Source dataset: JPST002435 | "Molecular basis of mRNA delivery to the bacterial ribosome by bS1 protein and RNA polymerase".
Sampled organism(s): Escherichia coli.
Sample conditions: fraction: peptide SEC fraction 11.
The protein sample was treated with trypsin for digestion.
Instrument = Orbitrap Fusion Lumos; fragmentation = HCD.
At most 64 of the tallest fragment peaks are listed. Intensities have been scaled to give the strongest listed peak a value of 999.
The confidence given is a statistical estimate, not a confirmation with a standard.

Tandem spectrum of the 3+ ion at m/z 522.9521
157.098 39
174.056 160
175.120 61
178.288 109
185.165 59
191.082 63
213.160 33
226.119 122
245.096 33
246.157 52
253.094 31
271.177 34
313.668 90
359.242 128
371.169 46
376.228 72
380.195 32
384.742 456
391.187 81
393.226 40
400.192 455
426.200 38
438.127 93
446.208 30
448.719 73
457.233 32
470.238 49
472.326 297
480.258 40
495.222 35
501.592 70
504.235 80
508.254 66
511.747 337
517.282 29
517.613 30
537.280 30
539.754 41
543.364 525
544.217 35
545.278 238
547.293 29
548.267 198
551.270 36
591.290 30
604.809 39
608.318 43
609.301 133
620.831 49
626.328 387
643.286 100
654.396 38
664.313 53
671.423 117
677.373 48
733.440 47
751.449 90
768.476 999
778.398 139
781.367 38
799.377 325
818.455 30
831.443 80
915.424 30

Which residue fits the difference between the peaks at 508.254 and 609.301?
The distance between the peaks is 101.047, which fits the residue mass of threonine (T), 101.048.

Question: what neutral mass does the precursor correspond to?
Result 1565.834 Da; calc: (m/z − 1.00728) × 3.

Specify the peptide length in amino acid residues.
14 residues long.

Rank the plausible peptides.
GVVHDTW(+3.99)PQALIAR, highly likely, 90%

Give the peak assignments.
768.48 y7
543.36 y5
384.74 y7^2
400.19 b7^2
799.38 b7
472.33 y4
548.27 b10^2
609.30 b6
359.24 y3
226.12 PQ internal
671.42 y6
751.45 y7-NH3
391.19 b7-H2O^2
504.24 b9-NH3^2
448.72 b8^2
376.23 y7-NH3^2
508.25 b5
175.12 y1
246.16 y2
539.75 b10-NH3^2
393.23 b4
480.26 a5
157.10 b2
604.81 b11^2
781.37 b7-H2O
654.40 y6-NH3
544.22 HDTW(+3.99) internal
253.09 HD internal
517.61 parent-NH3^3 M+1
591.29 b6-H2O
517.28 parent-NH3^3